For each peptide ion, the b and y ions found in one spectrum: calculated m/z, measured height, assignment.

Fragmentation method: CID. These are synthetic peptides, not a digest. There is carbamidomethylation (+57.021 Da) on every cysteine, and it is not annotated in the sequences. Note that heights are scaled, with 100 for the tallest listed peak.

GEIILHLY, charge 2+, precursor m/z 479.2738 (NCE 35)
{"mz": 182.081, "int": 31}[y1] {"mz": 187.071, "int": 29}[b2] {"mz": 295.165, "int": 23}[y2] {"mz": 300.155, "int": 46}[b3]
{"mz": 332.195, "int": 2}[b6(2+)] {"mz": 386.242, "int": 51}[y6(2+)] {"mz": 388.737, "int": 16}[b7(2+)] {"mz": 413.239, "int": 36}[b4]
{"mz": 432.224, "int": 33}[y3] {"mz": 450.763, "int": 4}[y7(2+)] {"mz": 526.324, "int": 20}[b5] {"mz": 545.308, "int": 73}[y4]
{"mz": 658.392, "int": 100}[y5] {"mz": 663.382, "int": 28}[b6] {"mz": 771.476, "int": 75}[y6] {"mz": 776.466, "int": 61}[b7]

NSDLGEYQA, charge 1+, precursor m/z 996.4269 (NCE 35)
{"mz": 381.177, "int": 3}[y3] {"mz": 430.193, "int": 3}[b4] {"mz": 487.215, "int": 2}[b5] {"mz": 567.241, "int": 8}[y5]
{"mz": 616.257, "int": 32}[b6] {"mz": 680.325, "int": 13}[y6] {"mz": 779.321, "int": 54}[b7] {"mz": 795.352, "int": 11}[y7]
{"mz": 882.384, "int": 8}[y8] {"mz": 907.379, "int": 100}[b8]

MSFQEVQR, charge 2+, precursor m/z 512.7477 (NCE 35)
{"mz": 175.119, "int": 18}[y1] {"mz": 219.080, "int": 22}[b2] {"mz": 303.178, "int": 34}[y2] {"mz": 330.177, "int": 3}[y5(2+)]
{"mz": 366.148, "int": 8}[b3] {"mz": 402.246, "int": 43}[y3] {"mz": 403.711, "int": 100}[y6(2+)] {"mz": 447.227, "int": 16}[y7(2+)]
{"mz": 494.207, "int": 26}[b4] {"mz": 531.289, "int": 74}[y4] {"mz": 623.249, "int": 16}[b5] {"mz": 659.347, "int": 74}[y5]
{"mz": 722.318, "int": 16}[b6] {"mz": 806.416, "int": 83}[y6] {"mz": 850.376, "int": 22}[b7] {"mz": 893.448, "int": 61}[y7]

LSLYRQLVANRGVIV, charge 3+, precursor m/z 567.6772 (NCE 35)
{"mz": 231.170, "int": 7}[y2] {"mz": 414.259, "int": 1}[y8(2+)] {"mz": 437.761, "int": 5}[b7(2+)] {"mz": 487.295, "int": 8}[b8(2+)]
{"mz": 522.814, "int": 6}[b9(2+)] {"mz": 534.830, "int": 2}[y10(2+)] {"mz": 543.361, "int": 1}[y5] {"mz": 657.404, "int": 4}[y6]
{"mz": 686.396, "int": 2}[b12(2+)] {"mz": 694.412, "int": 6}[y12(2+)] {"mz": 728.441, "int": 12}[y7] {"mz": 735.931, "int": 46}[b13(2+)]
{"mz": 750.954, "int": 15}[y13(2+)] {"mz": 761.430, "int": 1}[b6] {"mz": 792.473, "int": 100}[b14(2+)] {"mz": 794.470, "int": 7}[y14(2+)]
{"mz": 827.510, "int": 4}[y8]

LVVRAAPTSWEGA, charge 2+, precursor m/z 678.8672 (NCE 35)
{"mz": 276.119, "int": 2}[y3] {"mz": 462.198, "int": 6}[y4] {"mz": 468.329, "int": 3}[b4] {"mz": 539.366, "int": 6}[b5]
{"mz": 541.311, "int": 7}[b10(2+)] {"mz": 549.230, "int": 5}[y5] {"mz": 572.791, "int": 4}[y11(2+)] {"mz": 605.833, "int": 57}[b11(2+)]
{"mz": 610.404, "int": 70}[b6] {"mz": 622.325, "int": 2}[y12(2+)] {"mz": 634.343, "int": 100}[b12(2+)] {"mz": 650.278, "int": 3}[y6]
{"mz": 707.456, "int": 2}[b7] {"mz": 747.331, "int": 46}[y7] {"mz": 808.504, "int": 9}[b8] {"mz": 818.368, "int": 3}[y8]
{"mz": 889.405, "int": 3}[y9] {"mz": 895.536, "int": 15}[b9] {"mz": 1045.506, "int": 1}[y10] {"mz": 1081.615, "int": 18}[b10]
{"mz": 1144.575, "int": 2}[y11] {"mz": 1210.658, "int": 2}[b11]

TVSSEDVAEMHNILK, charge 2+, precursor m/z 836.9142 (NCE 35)
{"mz": 260.197, "int": 3}[y2] {"mz": 288.155, "int": 2}[b3] {"mz": 373.281, "int": 3}[y3] {"mz": 375.187, "int": 2}[b4]
{"mz": 478.255, "int": 1}[y8(2+)] {"mz": 487.324, "int": 15}[y4] {"mz": 504.230, "int": 2}[b5] {"mz": 527.789, "int": 2}[y9(2+)]
{"mz": 585.303, "int": 4}[y10(2+)] {"mz": 619.257, "int": 9}[b6] {"mz": 624.383, "int": 19}[y5] {"mz": 649.824, "int": 5}[y11(2+)]
{"mz": 650.777, "int": 3}[b12(2+)] {"mz": 693.340, "int": 19}[y12(2+)] {"mz": 707.319, "int": 4}[b13(2+)] {"mz": 718.325, "int": 8}[b7]
{"mz": 736.856, "int": 100}[y13(2+)] {"mz": 755.423, "int": 30}[y6] {"mz": 763.861, "int": 4}[b14(2+)] {"mz": 786.390, "int": 5}[y14(2+)]
{"mz": 789.362, "int": 4}[b8] {"mz": 884.466, "int": 30}[y7] {"mz": 918.405, "int": 4}[b9] {"mz": 955.503, "int": 63}[y8]
{"mz": 1049.446, "int": 3}[b10] {"mz": 1054.571, "int": 26}[y9] {"mz": 1169.598, "int": 23}[y10] {"mz": 1186.505, "int": 15}[b11]
{"mz": 1298.641, "int": 9}[y11] {"mz": 1300.547, "int": 6}[b12] {"mz": 1385.673, "int": 6}[y12] {"mz": 1413.631, "int": 15}[b13]
{"mz": 1472.705, "int": 18}[y13] {"mz": 1526.716, "int": 16}[b14]

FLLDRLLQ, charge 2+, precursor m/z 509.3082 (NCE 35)
{"mz": 147.076, "int": 3}[y1] {"mz": 260.160, "int": 3}[y2] {"mz": 261.160, "int": 53}[b2] {"mz": 374.244, "int": 20}[b3]
{"mz": 379.232, "int": 10}[y6(2+)] {"mz": 435.774, "int": 17}[y7(2+)] {"mz": 436.274, "int": 27}[b7(2+)] {"mz": 529.346, "int": 7}[y4]
{"mz": 644.373, "int": 27}[y5] {"mz": 645.372, "int": 13}[b5] {"mz": 757.457, "int": 100}[y6] {"mz": 758.456, "int": 57}[b6]
{"mz": 871.540, "int": 93}[b7]

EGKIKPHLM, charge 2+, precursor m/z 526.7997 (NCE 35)
{"mz": 249.131, "int": 2}[y4(2+)] {"mz": 263.142, "int": 22}[y2] {"mz": 278.676, "int": 5}[b5(2+)] {"mz": 313.178, "int": 5}[y5(2+)]
{"mz": 315.166, "int": 7}[b3] {"mz": 369.720, "int": 10}[y6(2+)] {"mz": 395.732, "int": 10}[b7(2+)] {"mz": 400.201, "int": 10}[y3]
{"mz": 428.250, "int": 22}[b4] {"mz": 433.768, "int": 22}[y7(2+)] {"mz": 452.274, "int": 100}[b8(2+)] {"mz": 462.278, "int": 51}[y8(2+)]
{"mz": 497.254, "int": 46}[y4] {"mz": 556.345, "int": 7}[b5] {"mz": 625.349, "int": 39}[y5] {"mz": 738.433, "int": 32}[y6]
{"mz": 790.457, "int": 17}[b7] {"mz": 903.541, "int": 5}[b8]

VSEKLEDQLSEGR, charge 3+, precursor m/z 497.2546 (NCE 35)
{"mz": 187.108, "int": 7}[b2] {"mz": 224.611, "int": 3}[y4(2+)] {"mz": 232.140, "int": 7}[y2] {"mz": 281.153, "int": 6}[y5(2+)]
{"mz": 343.690, "int": 1}[b6(2+)] {"mz": 345.182, "int": 6}[y6(2+)] {"mz": 361.183, "int": 16}[y3] {"mz": 401.203, "int": 6}[b7(2+)]
{"mz": 402.696, "int": 6}[y7(2+)] {"mz": 444.245, "int": 11}[b4] {"mz": 448.215, "int": 100}[y4] {"mz": 465.232, "int": 35}[b8(2+)]
{"mz": 467.217, "int": 2}[y8(2+)] {"mz": 521.774, "int": 47}[b9(2+)] {"mz": 523.759, "int": 3}[y9(2+)] {"mz": 557.329, "int": 4}[b5]
{"mz": 561.299, "int": 28}[y5] {"mz": 565.290, "int": 12}[b10(2+)] {"mz": 587.807, "int": 7}[y10(2+)] {"mz": 629.812, "int": 2}[b11(2+)]
{"mz": 652.328, "int": 58}[y11(2+)] {"mz": 686.372, "int": 11}[b6] {"mz": 689.358, "int": 3}[y6] {"mz": 695.844, "int": 31}[y12(2+)]
{"mz": 801.399, "int": 7}[b7] {"mz": 804.385, "int": 2}[y7] {"mz": 929.457, "int": 22}[b8] {"mz": 1042.542, "int": 2}[b9]

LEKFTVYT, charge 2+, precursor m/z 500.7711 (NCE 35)
{"mz": 243.134, "int": 33}[b2] {"mz": 283.129, "int": 53}[y2] {"mz": 310.176, "int": 1}[b5(2+)] {"mz": 359.710, "int": 3}[b6(2+)]
{"mz": 371.229, "int": 20}[b3] {"mz": 379.708, "int": 3}[y6(2+)] {"mz": 382.197, "int": 6}[y3] {"mz": 441.242, "int": 30}[b7(2+)]
{"mz": 444.229, "int": 30}[y7(2+)] {"mz": 483.245, "int": 100}[y4] {"mz": 518.297, "int": 6}[b4] {"mz": 619.345, "int": 12}[b5]
{"mz": 630.313, "int": 12}[y5] {"mz": 718.413, "int": 82}[b6] {"mz": 758.408, "int": 68}[y6] {"mz": 881.477, "int": 67}[b7]
{"mz": 887.451, "int": 7}[y7]

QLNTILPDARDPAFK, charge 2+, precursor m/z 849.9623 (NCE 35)
{"mz": 294.181, "int": 7}[y2] {"mz": 356.193, "int": 1}[b3] {"mz": 365.218, "int": 2}[y3] {"mz": 457.241, "int": 2}[b4]
{"mz": 462.271, "int": 95}[y4] {"mz": 508.762, "int": 5}[y9(2+)] {"mz": 565.304, "int": 2}[y10(2+)] {"mz": 570.325, "int": 5}[b5]
{"mz": 577.298, "int": 2}[y5] {"mz": 667.857, "int": 2}[b12(2+)] {"mz": 683.409, "int": 6}[b6] {"mz": 703.375, "int": 1}[b13(2+)]
{"mz": 729.391, "int": 8}[y13(2+)] {"mz": 733.399, "int": 3}[y6] {"mz": 776.910, "int": 11}[b14(2+)] {"mz": 785.933, "int": 6}[y14(2+)]
{"mz": 804.436, "int": 42}[y7] {"mz": 895.488, "int": 3}[b8] {"mz": 919.463, "int": 4}[y8] {"mz": 1016.516, "int": 74}[y9]
{"mz": 1122.627, "int": 3}[b10] {"mz": 1129.600, "int": 44}[y10] {"mz": 1237.654, "int": 100}[b11] {"mz": 1242.684, "int": 6}[y11]
{"mz": 1343.732, "int": 3}[y12] {"mz": 1405.743, "int": 3}[b13] {"mz": 1457.775, "int": 3}[y13] {"mz": 1552.812, "int": 2}[b14]